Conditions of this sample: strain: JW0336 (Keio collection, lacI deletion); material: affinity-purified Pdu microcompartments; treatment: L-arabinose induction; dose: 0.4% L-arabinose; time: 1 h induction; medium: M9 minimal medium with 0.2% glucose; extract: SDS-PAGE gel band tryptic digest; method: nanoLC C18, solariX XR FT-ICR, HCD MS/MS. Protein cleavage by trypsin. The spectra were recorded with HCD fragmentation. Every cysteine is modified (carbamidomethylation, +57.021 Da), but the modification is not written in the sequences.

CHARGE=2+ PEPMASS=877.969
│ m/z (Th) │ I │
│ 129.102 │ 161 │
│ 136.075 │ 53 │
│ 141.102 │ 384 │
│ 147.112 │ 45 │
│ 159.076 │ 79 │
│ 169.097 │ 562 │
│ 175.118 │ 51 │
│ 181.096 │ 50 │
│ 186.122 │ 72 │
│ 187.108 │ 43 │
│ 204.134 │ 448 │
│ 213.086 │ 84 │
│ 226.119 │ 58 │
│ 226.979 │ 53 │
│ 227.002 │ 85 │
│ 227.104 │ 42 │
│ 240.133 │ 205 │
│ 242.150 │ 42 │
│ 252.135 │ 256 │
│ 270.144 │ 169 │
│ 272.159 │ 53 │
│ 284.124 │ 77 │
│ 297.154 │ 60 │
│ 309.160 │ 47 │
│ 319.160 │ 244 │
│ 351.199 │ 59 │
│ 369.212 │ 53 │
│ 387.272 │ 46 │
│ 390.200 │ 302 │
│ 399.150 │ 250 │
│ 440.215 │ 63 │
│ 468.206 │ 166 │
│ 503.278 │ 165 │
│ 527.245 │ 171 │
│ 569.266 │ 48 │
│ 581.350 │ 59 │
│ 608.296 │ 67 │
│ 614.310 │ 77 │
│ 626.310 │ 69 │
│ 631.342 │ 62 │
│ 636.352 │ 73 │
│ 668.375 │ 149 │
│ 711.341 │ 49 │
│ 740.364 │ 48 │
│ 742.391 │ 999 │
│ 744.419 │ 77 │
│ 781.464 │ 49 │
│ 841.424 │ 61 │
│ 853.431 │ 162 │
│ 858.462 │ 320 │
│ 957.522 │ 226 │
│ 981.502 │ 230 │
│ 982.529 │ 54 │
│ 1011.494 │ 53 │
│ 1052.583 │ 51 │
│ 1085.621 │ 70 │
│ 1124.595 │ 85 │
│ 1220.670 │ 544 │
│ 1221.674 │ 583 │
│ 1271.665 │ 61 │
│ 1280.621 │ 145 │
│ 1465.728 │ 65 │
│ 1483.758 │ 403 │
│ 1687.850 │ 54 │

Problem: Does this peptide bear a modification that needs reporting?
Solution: Nope.

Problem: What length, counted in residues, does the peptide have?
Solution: 17 residues long.

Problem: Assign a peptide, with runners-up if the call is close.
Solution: TGIPDADKVNIQIADGK (very high)

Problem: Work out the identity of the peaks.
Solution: 147.11 -> y1 | 204.13 -> y2 | 319.16 -> y3 | 390.20 -> y4 | 503.28 -> y5 | 631.34 -> y6 | 744.42 -> y7 | 858.46 -> y8 | 957.52 -> y9 | 1085.62 -> y10 | 1271.67 -> y12 | 636.35 -> y12++ | 1483.76 -> y14 | 742.39 -> y14++ | 159.08 -> b2 | 272.16 -> b3 | 369.21 -> b4 | 1011.49 -> b10 | 1124.60 -> b11 | 129.10 -> y1-H2O | 186.12 -> y2-H2O | 187.11 -> y2-NH3 | 614.31 -> y6-NH3 | 841.42 -> y8-NH3 | 1465.73 -> y14-H2O | 351.20 -> b4-H2O | 213.09 -> int. PD | 242.15 -> int. IQ | 284.12 -> int. PDA | 399.15 -> int. PDAD | 527.25 -> int. PDADK | 626.31 -> int. PDADKV